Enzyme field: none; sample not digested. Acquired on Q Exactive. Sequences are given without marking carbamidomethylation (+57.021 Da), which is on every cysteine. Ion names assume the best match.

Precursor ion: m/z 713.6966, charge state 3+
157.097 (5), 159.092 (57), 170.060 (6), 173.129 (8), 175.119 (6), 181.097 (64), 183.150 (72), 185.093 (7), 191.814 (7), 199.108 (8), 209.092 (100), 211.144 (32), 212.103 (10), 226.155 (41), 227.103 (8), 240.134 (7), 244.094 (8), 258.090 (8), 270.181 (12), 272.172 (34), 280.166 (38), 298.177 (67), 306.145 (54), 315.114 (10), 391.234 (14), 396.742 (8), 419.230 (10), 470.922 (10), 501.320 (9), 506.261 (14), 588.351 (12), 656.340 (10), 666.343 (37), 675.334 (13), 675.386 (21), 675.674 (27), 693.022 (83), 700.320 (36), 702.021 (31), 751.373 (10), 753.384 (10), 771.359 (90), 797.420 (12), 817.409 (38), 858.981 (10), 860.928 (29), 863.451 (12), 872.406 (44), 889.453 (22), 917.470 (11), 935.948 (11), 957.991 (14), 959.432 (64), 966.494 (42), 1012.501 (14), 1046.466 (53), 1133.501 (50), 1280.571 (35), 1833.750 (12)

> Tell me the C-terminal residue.
Proline [P].

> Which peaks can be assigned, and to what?
| m/z | ion |
|---|---|
| 157.10 | int(SP-CO) |
| 181.10 | a2 |
| 183.15 | int(PL-CO) |
| 185.09 | int(SP) |
| 209.09 | b2 |
| 211.14 | int(PL) |
| 226.16 | int(PK) |
| 258.09 | y2-H2O |
| 280.17 | int(PLS-H2O) |
| 298.18 | int(PLS) |
| 306.15 | b3 |
| 315.11 | int(GPC) |
| 391.23 | a4 |
| 419.23 | b4 |
| 501.32 | int(PKKF) |
| 506.26 | b5 |
| 588.35 | int(PKKFS) |
| 675.39 | int(PKKFSS) |
| 700.32 | y6 |
| 771.36 | y7 |
| 817.41 | y15^2 |
| 860.93 | y16^2 |
| 872.41 | y8 |
| 917.47 | y17^2 |
| 959.43 | y9 |
| 1012.50 | b19^2 |
| 1046.47 | y10 |
| 1133.50 | y11 |
| 1280.57 | y12 |

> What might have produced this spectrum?
#1 (pyro)-QPPLSPKKFSSSTANRGPCP (0.99)

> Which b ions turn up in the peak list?
b2, b3, b4, b5 and b19.